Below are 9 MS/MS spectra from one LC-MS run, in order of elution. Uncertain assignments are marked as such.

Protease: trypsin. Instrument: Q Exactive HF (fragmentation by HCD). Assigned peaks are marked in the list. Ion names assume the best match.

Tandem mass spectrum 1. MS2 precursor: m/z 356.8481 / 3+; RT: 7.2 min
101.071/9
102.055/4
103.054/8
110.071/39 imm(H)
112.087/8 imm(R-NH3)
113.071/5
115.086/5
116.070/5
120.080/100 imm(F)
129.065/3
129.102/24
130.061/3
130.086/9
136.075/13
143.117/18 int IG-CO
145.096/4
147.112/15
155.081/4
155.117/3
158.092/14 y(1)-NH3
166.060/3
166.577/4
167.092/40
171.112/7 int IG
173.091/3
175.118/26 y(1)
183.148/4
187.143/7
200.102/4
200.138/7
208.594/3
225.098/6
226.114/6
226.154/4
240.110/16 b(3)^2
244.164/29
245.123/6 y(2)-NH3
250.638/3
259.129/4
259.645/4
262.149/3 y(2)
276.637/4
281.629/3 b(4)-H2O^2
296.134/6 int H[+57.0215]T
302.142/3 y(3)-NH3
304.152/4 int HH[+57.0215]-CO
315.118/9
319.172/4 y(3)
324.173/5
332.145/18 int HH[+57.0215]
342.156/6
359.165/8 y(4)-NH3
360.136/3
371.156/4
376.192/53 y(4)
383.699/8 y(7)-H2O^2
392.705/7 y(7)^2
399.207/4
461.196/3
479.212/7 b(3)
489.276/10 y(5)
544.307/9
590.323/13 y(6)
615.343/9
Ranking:
1. FHH[+57.0215]TIGGSR: 0.45
2. FH[+57.0215]HTIGGSR: 0.20
3. [+57.0215]-FHHTIGGSR: 0.05
These differ only in where the modification sits.
Observed mass: 1067.522 Da

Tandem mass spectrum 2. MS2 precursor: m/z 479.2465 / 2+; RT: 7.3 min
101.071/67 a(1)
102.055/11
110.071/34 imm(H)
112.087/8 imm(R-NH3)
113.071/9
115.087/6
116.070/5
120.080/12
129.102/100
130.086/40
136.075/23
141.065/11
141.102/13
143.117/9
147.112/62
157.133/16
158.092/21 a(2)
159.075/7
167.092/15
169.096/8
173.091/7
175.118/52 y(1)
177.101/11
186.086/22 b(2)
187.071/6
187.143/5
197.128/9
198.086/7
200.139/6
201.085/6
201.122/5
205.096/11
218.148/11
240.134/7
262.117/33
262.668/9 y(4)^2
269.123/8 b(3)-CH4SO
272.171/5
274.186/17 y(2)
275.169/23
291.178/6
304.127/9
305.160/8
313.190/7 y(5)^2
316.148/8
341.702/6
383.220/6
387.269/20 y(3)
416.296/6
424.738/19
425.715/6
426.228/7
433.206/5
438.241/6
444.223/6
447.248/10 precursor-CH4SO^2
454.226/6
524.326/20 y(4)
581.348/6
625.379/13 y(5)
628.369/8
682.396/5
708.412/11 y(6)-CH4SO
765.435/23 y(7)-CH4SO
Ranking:
1. [+57.0215]-AGM[+15.9949]THIVR: 0.40
Observed mass: 956.478 Da

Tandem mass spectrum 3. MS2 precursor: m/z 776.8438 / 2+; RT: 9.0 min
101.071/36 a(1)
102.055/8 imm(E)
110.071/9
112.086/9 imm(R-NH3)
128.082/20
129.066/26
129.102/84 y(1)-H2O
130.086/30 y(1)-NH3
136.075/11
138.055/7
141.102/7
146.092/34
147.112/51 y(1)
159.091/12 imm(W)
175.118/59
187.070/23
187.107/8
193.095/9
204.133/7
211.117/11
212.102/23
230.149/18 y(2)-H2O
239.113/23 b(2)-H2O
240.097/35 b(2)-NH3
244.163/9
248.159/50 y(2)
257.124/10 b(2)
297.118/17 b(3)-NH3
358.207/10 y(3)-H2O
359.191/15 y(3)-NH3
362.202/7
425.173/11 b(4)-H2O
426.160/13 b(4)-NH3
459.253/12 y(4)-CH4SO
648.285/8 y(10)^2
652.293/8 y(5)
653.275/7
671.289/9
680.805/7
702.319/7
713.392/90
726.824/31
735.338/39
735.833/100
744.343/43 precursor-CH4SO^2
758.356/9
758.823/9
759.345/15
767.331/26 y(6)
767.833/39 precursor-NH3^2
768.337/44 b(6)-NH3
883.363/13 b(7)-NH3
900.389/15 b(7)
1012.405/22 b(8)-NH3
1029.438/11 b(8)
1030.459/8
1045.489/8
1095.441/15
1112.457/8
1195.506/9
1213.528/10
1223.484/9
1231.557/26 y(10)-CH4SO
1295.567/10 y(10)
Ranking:
1. QQGEWRDEM[+15.9949]QTK via the M+1 peak: 0.99
Observed mass: 1551.673 Da (M+1 peak)

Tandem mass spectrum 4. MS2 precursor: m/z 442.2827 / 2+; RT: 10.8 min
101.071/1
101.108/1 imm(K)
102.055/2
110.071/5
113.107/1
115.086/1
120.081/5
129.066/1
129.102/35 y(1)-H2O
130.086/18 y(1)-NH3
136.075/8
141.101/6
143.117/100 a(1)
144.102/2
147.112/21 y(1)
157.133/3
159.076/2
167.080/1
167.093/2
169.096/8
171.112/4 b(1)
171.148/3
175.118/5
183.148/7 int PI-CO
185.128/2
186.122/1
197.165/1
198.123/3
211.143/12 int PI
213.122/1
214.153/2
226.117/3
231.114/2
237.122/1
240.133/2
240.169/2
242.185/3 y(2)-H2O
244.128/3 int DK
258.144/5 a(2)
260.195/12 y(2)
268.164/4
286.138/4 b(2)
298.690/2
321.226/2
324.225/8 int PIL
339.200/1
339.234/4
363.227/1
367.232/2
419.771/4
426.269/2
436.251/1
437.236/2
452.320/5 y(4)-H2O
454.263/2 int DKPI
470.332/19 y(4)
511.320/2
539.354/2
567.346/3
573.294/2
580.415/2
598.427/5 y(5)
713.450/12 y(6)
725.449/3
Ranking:
1. [+57.0215]-IDKPILK: 0.90
Precursor mass error: -3.4 ppm; Observed mass: 882.551 Da

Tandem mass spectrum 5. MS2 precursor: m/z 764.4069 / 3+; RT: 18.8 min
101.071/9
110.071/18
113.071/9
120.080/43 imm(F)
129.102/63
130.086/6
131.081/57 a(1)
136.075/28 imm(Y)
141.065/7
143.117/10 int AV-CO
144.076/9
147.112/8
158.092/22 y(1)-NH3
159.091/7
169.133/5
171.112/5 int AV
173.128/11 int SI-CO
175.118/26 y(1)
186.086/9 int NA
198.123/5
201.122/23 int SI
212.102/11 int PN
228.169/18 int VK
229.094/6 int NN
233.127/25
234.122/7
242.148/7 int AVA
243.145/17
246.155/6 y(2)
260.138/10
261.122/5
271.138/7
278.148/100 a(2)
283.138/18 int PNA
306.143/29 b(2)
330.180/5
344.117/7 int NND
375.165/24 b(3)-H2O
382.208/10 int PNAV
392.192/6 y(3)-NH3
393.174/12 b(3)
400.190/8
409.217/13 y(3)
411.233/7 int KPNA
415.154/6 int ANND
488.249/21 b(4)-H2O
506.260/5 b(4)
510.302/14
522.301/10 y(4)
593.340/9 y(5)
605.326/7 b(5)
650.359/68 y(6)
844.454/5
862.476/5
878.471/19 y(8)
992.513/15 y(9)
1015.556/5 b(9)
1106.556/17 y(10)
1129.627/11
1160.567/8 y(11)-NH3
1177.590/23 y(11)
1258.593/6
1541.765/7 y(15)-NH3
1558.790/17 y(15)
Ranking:
1. [+57.0215]-TFSIVKPNAVANNDIGAIYAR: 0.75
Observed mass: 2290.199 Da

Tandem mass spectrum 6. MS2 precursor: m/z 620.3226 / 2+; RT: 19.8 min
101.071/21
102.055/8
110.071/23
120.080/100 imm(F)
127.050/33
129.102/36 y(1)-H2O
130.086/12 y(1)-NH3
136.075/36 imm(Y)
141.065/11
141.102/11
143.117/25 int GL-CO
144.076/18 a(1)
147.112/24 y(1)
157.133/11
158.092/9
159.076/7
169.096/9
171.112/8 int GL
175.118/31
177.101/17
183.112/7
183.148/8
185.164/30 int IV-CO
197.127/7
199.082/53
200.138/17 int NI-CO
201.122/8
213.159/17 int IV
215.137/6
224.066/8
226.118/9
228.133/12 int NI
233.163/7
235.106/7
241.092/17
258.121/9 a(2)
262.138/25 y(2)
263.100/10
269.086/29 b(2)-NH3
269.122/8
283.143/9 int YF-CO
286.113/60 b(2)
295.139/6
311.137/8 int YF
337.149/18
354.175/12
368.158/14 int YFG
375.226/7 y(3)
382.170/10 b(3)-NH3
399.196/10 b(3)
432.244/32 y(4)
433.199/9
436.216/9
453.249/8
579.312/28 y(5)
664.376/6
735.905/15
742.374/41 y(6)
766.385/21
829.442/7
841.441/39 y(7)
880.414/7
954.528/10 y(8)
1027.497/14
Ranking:
1. [+57.0215]-NNIVYFGLDK: 0.60
Observed mass: 1238.631 Da

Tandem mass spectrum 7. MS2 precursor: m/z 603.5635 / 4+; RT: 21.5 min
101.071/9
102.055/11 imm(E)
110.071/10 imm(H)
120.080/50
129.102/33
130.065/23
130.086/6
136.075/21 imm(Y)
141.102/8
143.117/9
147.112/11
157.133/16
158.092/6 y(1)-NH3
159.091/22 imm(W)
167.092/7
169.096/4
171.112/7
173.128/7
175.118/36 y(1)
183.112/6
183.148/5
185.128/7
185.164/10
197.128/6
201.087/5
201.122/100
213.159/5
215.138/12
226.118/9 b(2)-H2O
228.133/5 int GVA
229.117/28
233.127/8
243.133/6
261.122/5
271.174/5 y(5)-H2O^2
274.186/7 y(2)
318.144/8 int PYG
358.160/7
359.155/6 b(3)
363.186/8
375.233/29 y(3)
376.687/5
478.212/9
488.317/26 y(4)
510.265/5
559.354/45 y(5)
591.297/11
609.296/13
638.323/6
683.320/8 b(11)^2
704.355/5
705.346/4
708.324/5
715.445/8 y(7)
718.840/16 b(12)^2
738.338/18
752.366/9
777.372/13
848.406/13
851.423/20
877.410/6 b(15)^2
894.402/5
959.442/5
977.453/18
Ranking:
1. DKDLAWIEEH[+57.0215]AAPYGVALTVR: 0.55
2. [+57.0215]-DKDLAWIEEHAAPYGVALTVR: 0.05
3. DKDLAWIE[+57.0215]EHAAPYGVALTVR: 0.05
4. DKDLAWIEE[+57.0215]HAAPYGVALTVR: 0.05
These differ only in where the modification sits.
Observed mass: 2410.225 Da

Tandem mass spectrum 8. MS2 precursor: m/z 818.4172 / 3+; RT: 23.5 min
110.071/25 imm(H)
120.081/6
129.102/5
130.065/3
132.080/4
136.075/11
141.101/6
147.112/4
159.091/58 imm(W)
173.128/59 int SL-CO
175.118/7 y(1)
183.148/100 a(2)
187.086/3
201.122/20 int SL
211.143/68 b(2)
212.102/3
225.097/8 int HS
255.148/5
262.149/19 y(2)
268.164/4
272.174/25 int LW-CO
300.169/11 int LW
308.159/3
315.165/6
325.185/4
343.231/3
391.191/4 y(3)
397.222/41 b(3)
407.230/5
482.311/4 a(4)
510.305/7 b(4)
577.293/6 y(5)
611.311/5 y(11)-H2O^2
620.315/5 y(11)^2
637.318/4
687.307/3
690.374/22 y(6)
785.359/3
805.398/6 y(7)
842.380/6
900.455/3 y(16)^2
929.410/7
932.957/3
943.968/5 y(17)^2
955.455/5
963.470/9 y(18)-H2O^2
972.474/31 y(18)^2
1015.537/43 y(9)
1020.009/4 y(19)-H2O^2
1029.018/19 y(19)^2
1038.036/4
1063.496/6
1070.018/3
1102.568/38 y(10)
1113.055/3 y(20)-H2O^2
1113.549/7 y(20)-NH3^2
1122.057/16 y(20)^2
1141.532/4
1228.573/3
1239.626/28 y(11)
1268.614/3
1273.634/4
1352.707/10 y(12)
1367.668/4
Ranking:
1. PLWIGSSC[+57.0215]SLLHSPIDLSVESR: 0.99
Precursor mass error: -5.0 ppm; Observed mass: 2452.230 Da

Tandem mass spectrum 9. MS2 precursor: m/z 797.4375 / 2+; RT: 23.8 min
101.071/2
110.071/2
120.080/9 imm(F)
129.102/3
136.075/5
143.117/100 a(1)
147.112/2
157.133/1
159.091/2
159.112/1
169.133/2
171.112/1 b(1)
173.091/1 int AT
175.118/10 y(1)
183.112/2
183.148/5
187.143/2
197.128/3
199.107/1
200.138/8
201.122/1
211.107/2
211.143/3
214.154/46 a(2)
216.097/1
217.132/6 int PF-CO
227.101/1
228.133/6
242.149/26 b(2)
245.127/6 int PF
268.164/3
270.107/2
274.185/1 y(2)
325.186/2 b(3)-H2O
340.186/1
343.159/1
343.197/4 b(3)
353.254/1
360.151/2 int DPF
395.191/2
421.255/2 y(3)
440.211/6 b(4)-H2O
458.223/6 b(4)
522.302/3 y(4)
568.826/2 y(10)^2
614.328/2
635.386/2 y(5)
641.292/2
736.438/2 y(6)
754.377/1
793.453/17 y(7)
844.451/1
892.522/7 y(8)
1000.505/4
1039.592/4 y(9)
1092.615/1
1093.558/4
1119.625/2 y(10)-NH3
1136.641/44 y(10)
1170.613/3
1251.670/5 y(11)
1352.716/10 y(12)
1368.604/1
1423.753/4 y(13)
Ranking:
1. [+57.0215]-IATDPFVGTLTFVR: 0.90
Precursor mass error: +2.6 ppm; Observed mass: 1592.860 Da